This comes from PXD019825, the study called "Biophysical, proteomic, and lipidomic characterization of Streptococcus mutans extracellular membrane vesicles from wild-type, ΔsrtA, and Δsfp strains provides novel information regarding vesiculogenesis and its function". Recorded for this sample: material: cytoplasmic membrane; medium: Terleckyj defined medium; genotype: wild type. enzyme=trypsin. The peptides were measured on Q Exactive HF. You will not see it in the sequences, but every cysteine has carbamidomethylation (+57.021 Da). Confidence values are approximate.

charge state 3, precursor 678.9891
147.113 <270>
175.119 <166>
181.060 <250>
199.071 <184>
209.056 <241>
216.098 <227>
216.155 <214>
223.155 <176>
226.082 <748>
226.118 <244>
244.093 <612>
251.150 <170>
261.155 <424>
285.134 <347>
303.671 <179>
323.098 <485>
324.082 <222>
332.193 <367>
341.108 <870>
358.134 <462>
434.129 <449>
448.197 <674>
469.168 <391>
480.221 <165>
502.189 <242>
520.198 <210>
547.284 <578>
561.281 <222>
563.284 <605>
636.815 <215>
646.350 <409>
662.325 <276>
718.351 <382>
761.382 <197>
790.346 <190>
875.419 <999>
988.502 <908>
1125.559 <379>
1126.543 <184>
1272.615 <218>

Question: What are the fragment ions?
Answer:
m/z 147.113: y1 +K
m/z 261.155: y2 +N
m/z 332.193: y3 +A
m/z 547.284: y5 +SQ
m/z 646.350: y6 +V
m/z 761.382: y7 +D
m/z 875.419: y8 +N
m/z 988.502: y9 +I
m/z 1125.559: y10 +H
m/z 563.284: y10 2+
m/z 1272.615: y11 +F
m/z 636.815: y11 2+
m/z 718.351: y12 2+ +Y
m/z 244.093: b2 +EN
m/z 226.082: b2-H2O
m/z 341.108: b3-H2O
m/z 469.168: b4-H2O
m/z 216.098: a2
m/z 223.155: internal HI-CO
m/z 251.150: internal HI
m/z 285.134: internal FH
m/z 358.134: internal NDQ
m/z 448.197: internal YFH
m/z 480.221: internal HIND
m/z 561.281: internal IYFH

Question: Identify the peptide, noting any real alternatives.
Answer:
- ENDQIYFHINDVSQANK - 0.99

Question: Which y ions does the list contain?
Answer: y1, y2, y3, y5, y6, y7, y8, y9, y10, y11 and y12.

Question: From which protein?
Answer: ABC transporter permease (IGS65_003815, A0AAX1K4F8), residues 230 to 246.

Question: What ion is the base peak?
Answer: m/z 875.419, ion y8, the last 8 residues (NDVSQANK), charge 1+.